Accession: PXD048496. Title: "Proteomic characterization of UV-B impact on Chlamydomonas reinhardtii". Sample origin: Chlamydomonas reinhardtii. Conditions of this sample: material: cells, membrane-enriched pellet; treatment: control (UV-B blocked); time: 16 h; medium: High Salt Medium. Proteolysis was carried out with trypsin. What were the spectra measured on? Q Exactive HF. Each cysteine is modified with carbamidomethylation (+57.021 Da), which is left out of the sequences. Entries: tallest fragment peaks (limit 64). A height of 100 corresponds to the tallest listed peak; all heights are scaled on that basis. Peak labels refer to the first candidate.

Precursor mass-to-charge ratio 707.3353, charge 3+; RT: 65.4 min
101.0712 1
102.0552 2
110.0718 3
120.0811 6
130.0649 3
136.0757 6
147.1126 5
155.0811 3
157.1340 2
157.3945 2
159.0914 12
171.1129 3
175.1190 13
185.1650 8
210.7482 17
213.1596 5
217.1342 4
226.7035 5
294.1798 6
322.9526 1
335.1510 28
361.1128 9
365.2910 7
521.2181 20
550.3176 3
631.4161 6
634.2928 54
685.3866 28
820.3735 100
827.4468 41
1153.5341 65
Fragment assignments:
101.0712	immonium Q
102.0552	immonium E
159.0914	immonium W
175.1190	y1
185.1650	a2
213.1596	b2
335.1510	y2
521.2181	y4
634.2928	y5
820.3735	y6
Interpretation: VLAGQDTWSNEVWLADCR
P(correct): 90%
Modified residues: only the fixed ones
Chemical formula: C92H138N26O30S
Mass error: +2.3 ppm
Bond coverage: 6 of 17
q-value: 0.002
Species: Chlamydomonas reinhardtii